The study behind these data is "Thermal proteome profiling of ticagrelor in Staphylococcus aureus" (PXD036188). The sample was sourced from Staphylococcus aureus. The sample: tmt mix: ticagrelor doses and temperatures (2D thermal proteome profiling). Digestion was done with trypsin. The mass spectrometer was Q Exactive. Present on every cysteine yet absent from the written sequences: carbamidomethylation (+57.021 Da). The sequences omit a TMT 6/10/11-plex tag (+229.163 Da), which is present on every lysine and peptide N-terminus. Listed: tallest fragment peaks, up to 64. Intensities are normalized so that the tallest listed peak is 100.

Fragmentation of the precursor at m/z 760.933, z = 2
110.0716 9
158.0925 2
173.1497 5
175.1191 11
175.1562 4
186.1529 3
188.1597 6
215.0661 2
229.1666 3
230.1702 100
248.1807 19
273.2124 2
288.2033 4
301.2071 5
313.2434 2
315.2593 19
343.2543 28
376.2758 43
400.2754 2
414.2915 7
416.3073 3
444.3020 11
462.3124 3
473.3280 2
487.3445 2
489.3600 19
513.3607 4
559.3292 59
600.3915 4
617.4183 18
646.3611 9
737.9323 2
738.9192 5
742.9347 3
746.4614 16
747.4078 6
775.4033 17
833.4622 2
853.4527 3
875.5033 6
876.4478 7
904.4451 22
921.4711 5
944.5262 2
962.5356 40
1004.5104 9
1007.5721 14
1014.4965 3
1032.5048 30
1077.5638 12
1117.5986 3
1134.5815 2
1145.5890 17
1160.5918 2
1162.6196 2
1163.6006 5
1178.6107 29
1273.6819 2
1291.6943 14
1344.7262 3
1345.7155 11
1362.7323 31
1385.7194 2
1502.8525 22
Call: LTDSEEQLK
Probability: 99%
Could also be: none found
Mods: only the fixed ones
Formula: C60[13C]8H115N13[15N]2O23
Intensity explained: 70%
Bonds covered: 8 of 8
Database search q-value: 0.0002
Order not fixed by the main ion series: none
Labelled peaks: 376.28 y1 +K | 489.36 y2 +L | 617.42 y3 +Q | 746.46 y4 +E | 875.50 y5 +E | 962.54 y6 +S | 1077.56 y7 +D | 1178.61 y8 +T | 343.25 b1 +L | 444.30 b2 +T | 559.33 b3 +D | 646.36 b4 +S | 775.40 b5 +E | 904.45 b6 +E | 1032.50 b7 +Q | 1145.59 b8 +L | 600.39 y3-17 | 944.53 y6-18 | 1160.59 y8-18 | 1014.50 b7-18 | 315.26 a1 | 416.31 a2 | 747.41 a5 | 876.45 a6 | 1004.51 a7 | 1117.60 a8 | 230.17 tag ion